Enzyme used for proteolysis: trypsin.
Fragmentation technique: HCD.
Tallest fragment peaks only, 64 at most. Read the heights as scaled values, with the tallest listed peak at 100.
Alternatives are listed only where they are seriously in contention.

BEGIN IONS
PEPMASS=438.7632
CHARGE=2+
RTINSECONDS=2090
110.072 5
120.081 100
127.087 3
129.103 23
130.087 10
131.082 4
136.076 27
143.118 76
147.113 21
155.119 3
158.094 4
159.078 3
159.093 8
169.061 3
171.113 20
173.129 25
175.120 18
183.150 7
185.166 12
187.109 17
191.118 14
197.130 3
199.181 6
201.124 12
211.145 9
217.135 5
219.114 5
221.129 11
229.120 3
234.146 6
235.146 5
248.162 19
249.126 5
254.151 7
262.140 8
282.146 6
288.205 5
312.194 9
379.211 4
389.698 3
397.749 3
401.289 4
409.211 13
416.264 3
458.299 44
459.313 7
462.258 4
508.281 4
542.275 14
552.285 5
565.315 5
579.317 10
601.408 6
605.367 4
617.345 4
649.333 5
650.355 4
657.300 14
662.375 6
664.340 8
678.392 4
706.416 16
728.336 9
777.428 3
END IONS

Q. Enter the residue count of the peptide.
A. 8 residues long.

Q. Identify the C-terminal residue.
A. K, that is, lysine.

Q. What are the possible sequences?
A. AVTFPLTK
Reliability: 99%

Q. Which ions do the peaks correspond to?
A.
120.081  F immonium
143.118  a2
458.299  y4
173.129  int VT-CO
129.103  y1-H2O
147.113  y1
171.113  b2
248.162  y2
706.416  y6
201.124  int VT
221.129  int TF-CO
130.087  y1-NH3
211.145  int PL
312.194  int PLT
254.151  b3-H2O
183.150  int PL-CO
249.126  int TF
605.367  y5

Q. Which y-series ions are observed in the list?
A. y1, y2, y4, y5 and y6.

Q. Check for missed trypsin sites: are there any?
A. No, none.

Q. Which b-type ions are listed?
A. b2.

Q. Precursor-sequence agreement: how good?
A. m/z (calc) = 438.7631; error = +0.2 ppm.